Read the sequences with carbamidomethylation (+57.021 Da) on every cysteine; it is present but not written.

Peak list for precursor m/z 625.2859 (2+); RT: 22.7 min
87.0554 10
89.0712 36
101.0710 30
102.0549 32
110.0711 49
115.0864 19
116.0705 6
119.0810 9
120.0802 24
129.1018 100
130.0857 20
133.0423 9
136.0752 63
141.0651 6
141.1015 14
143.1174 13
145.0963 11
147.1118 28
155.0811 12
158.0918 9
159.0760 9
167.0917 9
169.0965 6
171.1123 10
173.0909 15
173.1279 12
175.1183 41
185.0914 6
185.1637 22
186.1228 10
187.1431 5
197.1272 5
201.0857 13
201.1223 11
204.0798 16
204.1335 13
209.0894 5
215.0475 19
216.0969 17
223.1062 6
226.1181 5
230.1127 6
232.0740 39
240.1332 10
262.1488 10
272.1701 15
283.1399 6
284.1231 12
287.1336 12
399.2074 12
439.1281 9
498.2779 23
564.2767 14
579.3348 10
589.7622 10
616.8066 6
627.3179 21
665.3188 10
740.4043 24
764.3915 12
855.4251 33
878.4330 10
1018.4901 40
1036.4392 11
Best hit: ACYDLEVHSR 0.99
Formula: C52H80N16O18S
Theoretical neutral mass: 1248.5557 Da
Protein match: glycine--tRNA ligase (PTTT1_LOCUS54083, A0A8J9SY75)
Location: 307-316
Neutral mass: 1248.557 Da
Order not shown by the fragments: none
Matched peaks:
  102.0549 E immonium
  110.0711 H immonium
  133.0423 C(cam) immonium
  136.0752 Y immonium
  158.0918 y1-NH3
  175.1183 y1
  204.0798 a2
  232.0740 b2
  262.1488 y2
  399.2074 y3
  439.1281 int CYD
  498.2779 y4
  589.7622 y9++
  627.3179 y5
  740.4043 y6
  855.4251 y7
  1018.4901 y8

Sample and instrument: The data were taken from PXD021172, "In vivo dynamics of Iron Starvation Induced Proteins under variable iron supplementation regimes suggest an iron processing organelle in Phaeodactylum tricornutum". The analysed material came from Phaeodactylum tricornutum. Proteins were subjected to digestion with trypsin. The experiment used Q Exactive Plus as its mass spectrometer.